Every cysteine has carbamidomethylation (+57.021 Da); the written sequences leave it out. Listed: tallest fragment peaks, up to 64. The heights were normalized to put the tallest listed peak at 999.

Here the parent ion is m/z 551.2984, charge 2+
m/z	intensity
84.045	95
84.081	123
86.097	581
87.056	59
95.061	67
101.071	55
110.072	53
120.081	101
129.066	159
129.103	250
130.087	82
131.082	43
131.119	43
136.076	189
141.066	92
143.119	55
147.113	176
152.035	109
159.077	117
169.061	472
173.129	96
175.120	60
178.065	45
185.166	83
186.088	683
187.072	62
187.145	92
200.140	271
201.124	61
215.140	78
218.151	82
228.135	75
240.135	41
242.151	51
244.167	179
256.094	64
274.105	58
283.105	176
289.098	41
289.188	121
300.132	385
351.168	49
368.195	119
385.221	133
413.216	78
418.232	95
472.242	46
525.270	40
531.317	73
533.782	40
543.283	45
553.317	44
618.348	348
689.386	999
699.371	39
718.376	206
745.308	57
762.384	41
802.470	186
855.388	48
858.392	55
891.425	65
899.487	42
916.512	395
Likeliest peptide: GQNIASLEAAK, probability 99%
Chemical formula: C46H80N14O17; Precursor error: -0.3 ppm; Share of listed intensity explained: 71%; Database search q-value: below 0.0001; Measured neutral mass: 1100.582 Da
Peak identities: 689.386: y7 | 186.088: b2 | 86.097: L/I immonium | 169.061: b2-NH3 | 916.512: y9 | 300.132: b3 | 618.348: y6 | 200.140: y2-H2O | 129.103: y1-H2O | 802.470: y8 | 147.113: y1 | 283.105: b3-NH3 | 385.221: a4 | 84.081: K-NH3 immonium | 289.188: y3 | 159.077: internal AS | 418.232: y4 | 84.045: E-H2O immonium | 141.066: internal AS-H2O | 218.151: y2 | 130.087: y1-NH3 | 413.216: b4 | 228.135: internal NI | 531.317: y5 | 201.124: y2-NH3 | 87.056: N immonium | 101.071: Q immonium | 131.082: internal AS-CO | 899.487: y9-NH3

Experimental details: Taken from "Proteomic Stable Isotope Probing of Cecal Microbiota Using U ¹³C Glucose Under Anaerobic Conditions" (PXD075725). Conditions of this sample: organism: mouse cecal microbiota; treatment: 100% U-13C glucose labelling; medium: deoxygenated M9 medium with 0.3 g/L sodium thioglycolate; setting: anaerobic incubation. Peptides were produced with trypsin as the protease. Tandem mass spectra were obtained on Orbitrap Fusion Lumos by means of HCD fragmentation.